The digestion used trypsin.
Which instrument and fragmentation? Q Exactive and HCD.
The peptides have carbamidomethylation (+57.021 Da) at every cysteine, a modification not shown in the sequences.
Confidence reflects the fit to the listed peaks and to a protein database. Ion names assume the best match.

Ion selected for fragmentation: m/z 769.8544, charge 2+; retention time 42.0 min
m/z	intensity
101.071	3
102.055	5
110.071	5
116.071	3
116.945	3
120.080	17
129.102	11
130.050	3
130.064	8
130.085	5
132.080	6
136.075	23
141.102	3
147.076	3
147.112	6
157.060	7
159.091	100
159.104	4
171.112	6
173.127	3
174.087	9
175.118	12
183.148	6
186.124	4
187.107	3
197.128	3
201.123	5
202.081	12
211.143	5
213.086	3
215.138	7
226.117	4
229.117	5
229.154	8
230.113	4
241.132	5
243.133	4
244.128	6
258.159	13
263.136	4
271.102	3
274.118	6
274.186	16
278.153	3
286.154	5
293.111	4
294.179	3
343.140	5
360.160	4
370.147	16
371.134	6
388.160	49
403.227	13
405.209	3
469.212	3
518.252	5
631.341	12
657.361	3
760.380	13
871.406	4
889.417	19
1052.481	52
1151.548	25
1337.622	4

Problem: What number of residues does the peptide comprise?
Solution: 12 residues long.

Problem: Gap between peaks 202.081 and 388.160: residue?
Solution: Observed difference: 186.079. Matching residue: tryptophan (W). Residue mass: 186.079.

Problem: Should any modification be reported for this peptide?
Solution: Yes, it bears deamidation on Q10.

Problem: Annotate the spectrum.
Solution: 175.118 [y1], 274.186 [y2], 403.227 [y3], 518.252 [y4], 631.341 [y5], 760.380 [y6], 889.417 [y7], 1052.481 [y8], 1151.548 [y9], 1337.622 [y10], 202.081 [b2], 388.160 [b3], 871.406 [y7-H2O], 370.147 [b3-H2O], 371.134 [b3-NH3], 469.212 [b4-H2O], 174.087 [a2], 360.160 [a3], 201.123 [int(LD-CO)], 215.138 [int(EL-CO)], 229.117 [int(LD)], 243.133 [int(EL)], 258.159 [int(WV-CO)], 263.136 [int(VY)], 274.118 [int(SW)], 286.154 [int(WV)], 293.111 [int(YE)], 102.055 [E immonium], 136.075 [Y immonium], 159.091 [W immonium]

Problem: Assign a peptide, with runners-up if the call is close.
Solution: {"NSWVYEELDQ(deam)VR": "99%"}

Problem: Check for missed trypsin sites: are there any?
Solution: There are none.

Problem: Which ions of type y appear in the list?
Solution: y1, y2, y3, y4, y5, y6, y7, y8, y9 and y10.

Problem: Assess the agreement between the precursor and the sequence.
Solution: Compared with the calculated m/z (769.8597), the error amounts to -6.9 ppm.

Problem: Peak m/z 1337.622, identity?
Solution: m/z 1337.622 is identified as y10, representing the last 10 residues (WVYEELDQVR), charge 1+.